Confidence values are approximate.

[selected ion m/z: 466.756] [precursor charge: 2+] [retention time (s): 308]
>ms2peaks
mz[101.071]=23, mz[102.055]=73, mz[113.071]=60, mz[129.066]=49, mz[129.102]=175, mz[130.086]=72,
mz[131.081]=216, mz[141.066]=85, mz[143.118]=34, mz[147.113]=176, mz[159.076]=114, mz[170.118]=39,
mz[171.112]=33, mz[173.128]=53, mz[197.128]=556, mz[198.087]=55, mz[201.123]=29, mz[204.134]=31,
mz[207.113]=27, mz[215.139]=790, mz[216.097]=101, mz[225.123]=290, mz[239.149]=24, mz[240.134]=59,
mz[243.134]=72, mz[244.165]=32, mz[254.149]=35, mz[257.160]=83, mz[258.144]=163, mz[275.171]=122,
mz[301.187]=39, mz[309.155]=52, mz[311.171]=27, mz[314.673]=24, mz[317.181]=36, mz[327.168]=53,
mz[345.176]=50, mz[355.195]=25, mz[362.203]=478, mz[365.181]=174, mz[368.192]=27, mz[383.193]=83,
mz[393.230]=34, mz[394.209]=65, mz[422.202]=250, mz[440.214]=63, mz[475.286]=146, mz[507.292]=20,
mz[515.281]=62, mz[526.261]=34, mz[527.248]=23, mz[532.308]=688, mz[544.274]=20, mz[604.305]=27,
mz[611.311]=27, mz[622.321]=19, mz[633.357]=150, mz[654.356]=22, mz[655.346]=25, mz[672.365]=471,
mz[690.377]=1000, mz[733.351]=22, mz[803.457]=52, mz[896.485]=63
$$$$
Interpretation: ELGTGLSQK, 99%
PTMs: none
Formula: C39H69N11O15
Calculated monoisotopic mass: 931.4975 Da
Share of listed intensity explained: 76%
Neutral mass: 931.497 Da
Order not fixed by the main ion series: none
Interpreted peaks:
147.113 → y1
275.171 → y2
362.203 → y3
475.286 → y4
532.308 → y5
633.357 → y6
317.181 → y6 2+
690.377 → y7
803.457 → y8
243.134 → b2
129.102 → y1-H2O
130.086 → y1-NH3
257.160 → y2-H2O
258.144 → y2-NH3
345.176 → y3-NH3
515.281 → y5-NH3
672.365 → y7-H2O
393.230 → y8-H2O 2+
225.123 → b2-H2O
383.193 → b4-H2O
440.214 → b5-H2O
102.055 → a1
215.139 → a2
131.081 → internal GT-CO
141.066 → internal GT-H2O
143.118 → internal LG-CO
159.076 → internal GT
171.112 → internal LG
173.128 → internal LS-CO
198.087 → internal SQ-H2O
201.123 → internal LS
216.097 → internal SQ
101.071 → Q immonium

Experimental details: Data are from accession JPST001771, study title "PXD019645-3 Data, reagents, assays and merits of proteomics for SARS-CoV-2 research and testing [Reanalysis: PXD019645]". Sample details: material: cells. Protease used: trypsin. Acquisition was done on Orbitrap Fusion Lumos.